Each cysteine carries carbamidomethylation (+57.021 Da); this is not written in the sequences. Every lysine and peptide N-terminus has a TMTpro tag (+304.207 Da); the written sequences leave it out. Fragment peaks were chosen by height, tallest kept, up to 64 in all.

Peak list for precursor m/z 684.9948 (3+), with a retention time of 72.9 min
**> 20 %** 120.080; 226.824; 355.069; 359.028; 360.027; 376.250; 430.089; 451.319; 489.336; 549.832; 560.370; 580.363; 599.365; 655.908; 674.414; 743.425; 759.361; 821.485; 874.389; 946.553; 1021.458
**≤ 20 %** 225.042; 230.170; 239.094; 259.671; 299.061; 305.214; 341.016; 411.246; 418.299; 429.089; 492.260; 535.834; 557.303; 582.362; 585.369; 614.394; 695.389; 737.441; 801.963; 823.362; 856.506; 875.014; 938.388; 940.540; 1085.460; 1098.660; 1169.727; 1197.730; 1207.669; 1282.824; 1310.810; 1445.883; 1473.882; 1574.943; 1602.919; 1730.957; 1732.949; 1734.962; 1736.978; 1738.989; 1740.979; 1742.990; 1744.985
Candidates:
1. ALANFM(+15.99)FDSDEAM(+15.99)VR (prob. 0.99)
Mods: oxidation on M6 and oxidation on M13
Molecular formula: C82[13C]7H138N20[15N]2O29S2
Theoretical neutral mass: 2051.9617 Da
Cleavages seen: 9 of 14
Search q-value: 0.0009
Order not shown by the fragments: S9-E11, A12-R15
Explained peaks: 120.080 is Imm-F, 305.214 is tag ion, 376.250 is b1, 489.336 is b2, 492.260 is y4, 557.303 is y5-CH4SO, 560.370 is b3, 674.414 is b4, 759.361 is y7-CH4SO, 821.485 is b5, 823.362 is y7, 874.389 is y8-CH4SO, 938.388 is y8, 1021.458 is y9-CH4SO, 1085.460 is y9
Another precursor seems to contribute: GRLPQLEVIYEK, charge 3, m/z 685.08; its peaks: 451.319 is y1, 580.363 is y2, 743.425 is y3, 856.506 is y4, 1098.660 is b7, 1197.730 is b8, 1310.810 is b9, 1473.882 is b10, 1602.919 is b11

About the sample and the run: Proteolysis was carried out with trypsin. Mass spectrometer: Orbitrap Fusion Lumos.